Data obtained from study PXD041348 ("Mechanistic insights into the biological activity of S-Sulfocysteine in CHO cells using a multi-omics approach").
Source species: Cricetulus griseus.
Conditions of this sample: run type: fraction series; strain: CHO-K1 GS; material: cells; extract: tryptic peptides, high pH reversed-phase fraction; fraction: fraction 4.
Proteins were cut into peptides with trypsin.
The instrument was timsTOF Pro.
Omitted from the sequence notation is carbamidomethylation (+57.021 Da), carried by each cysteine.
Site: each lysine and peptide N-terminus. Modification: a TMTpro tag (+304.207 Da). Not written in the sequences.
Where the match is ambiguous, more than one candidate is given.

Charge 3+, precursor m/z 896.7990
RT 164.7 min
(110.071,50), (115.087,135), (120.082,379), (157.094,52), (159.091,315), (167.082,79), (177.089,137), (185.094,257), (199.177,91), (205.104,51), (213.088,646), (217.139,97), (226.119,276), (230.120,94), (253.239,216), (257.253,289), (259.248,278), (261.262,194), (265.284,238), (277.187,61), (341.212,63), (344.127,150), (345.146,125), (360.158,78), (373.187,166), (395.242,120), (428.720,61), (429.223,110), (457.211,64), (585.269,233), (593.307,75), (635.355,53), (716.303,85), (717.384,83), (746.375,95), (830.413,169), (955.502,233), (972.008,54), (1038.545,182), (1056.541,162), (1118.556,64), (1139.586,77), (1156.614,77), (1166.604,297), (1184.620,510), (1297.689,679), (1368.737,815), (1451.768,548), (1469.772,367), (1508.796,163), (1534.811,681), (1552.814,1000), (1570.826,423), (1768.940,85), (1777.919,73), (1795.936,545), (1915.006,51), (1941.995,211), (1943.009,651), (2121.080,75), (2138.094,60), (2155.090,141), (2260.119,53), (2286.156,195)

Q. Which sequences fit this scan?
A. GHNGWVTQIATTPQFPDMILSA, 0.99

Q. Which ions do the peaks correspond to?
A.
110.071: Imm-H
120.082: Imm-F
159.091: Imm-W
177.089: y2+
185.094: PD-CO internal
213.088: PD internal
226.119: PQ internal
344.127: PDM internal
360.158: FPD internal
373.187: PQF internal
428.720: b5++
457.211: PDMI internal
585.269: PQFPD internal
716.303: PQFPDM internal
746.375: y7+
955.502: b6+
972.008: b15++
1038.545: b7-H2O+
1056.541: b7+
1118.556: y10+
1156.614: a8+
1166.604: b8-H2O+
1184.620: b8+
1297.689: b9+
1368.737: b10+
1451.768: b11-H2O+
1469.772: b11+
1552.814: b12-H2O+
1570.826: b12+
1777.919: b14-H2O+
1795.936: b14+
1915.006: a15+
1943.009: b15+
2138.094: b17-NH3+
2155.090: b17+
2286.156: b18+

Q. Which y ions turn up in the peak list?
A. y2, y7 and y10.

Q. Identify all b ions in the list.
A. b5, b6, b7, b8, b9, b10, b11, b12, b14, b15, b17 and b18.